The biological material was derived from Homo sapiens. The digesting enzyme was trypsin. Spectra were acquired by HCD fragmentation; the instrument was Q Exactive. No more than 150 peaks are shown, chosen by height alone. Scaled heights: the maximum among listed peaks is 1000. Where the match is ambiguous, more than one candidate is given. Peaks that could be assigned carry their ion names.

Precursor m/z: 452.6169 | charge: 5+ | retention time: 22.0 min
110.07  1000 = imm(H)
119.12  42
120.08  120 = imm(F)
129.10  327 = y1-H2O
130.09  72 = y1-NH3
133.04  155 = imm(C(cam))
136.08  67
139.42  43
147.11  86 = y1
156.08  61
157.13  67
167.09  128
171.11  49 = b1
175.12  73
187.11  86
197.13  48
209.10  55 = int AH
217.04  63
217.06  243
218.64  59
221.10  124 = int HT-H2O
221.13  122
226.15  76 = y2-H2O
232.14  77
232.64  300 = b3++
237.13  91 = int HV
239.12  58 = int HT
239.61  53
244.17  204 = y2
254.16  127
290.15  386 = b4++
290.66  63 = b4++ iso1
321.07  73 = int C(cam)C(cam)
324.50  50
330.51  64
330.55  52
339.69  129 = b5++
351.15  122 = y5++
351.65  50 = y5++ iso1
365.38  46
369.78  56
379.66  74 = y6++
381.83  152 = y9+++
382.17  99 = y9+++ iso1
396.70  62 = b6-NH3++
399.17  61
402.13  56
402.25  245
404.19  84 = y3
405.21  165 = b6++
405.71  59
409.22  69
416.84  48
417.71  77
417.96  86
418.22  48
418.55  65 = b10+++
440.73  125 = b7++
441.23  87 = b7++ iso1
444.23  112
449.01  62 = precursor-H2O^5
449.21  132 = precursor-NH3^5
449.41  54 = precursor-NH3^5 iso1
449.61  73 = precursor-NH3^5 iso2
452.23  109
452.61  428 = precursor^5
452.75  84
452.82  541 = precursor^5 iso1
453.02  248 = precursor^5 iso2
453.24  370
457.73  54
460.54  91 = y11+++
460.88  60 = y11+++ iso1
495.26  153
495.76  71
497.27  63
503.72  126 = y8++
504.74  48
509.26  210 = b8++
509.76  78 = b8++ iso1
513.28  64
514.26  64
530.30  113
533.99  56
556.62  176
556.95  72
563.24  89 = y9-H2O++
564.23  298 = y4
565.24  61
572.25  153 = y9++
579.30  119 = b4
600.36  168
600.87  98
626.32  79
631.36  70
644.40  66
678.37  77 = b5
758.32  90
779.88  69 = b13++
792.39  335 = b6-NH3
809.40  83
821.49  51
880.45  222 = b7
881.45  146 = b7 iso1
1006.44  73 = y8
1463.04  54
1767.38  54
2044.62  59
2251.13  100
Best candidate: (cam)-LRHDVMAHVHTFGHC(cam)C(cam)PK
Assignment confidence: moderate
Other candidates: LRH(cam)DVMAHVHTFGHC(cam)C(cam)PK (very weak)
From protein: Adenylosuccinate lyase (ADSL, P30566) | Location: 84-101 | Protein's organism: Homo sapiens | Neutral mass: 2258.048 Da